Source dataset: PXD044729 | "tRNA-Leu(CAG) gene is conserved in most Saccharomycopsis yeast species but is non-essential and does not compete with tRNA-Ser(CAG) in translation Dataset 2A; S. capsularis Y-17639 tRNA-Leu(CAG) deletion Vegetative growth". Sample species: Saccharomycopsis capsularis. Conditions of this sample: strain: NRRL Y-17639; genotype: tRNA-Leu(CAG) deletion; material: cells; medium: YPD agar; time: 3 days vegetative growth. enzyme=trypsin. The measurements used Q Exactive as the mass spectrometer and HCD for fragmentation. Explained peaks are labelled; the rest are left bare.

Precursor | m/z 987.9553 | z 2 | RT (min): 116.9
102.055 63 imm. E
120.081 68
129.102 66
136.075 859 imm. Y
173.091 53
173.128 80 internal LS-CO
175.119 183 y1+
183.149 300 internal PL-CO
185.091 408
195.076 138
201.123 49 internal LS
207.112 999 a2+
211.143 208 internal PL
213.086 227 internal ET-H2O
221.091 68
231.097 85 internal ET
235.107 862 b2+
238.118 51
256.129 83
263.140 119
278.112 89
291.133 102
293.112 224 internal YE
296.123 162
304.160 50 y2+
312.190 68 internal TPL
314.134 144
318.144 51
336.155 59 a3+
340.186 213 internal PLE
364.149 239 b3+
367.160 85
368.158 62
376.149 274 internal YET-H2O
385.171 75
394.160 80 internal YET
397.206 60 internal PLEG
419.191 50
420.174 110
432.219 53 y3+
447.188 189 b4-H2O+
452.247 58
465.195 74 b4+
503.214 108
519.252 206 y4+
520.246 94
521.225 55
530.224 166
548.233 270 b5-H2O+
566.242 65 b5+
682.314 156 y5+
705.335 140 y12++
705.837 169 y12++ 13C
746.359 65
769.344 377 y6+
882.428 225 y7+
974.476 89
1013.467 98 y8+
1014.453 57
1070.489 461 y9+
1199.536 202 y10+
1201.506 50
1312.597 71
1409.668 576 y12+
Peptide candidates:
#1 AYETTPLEGMLSYSQQ[Deamidated]R [95%]
Calculated monoisotopic mass: 1973.9041 Da
Cleavages seen: 14 of 16
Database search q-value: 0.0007
Observed mass: 1973.896 Da
Stretches of unproven order: A1-Y2, P6-L7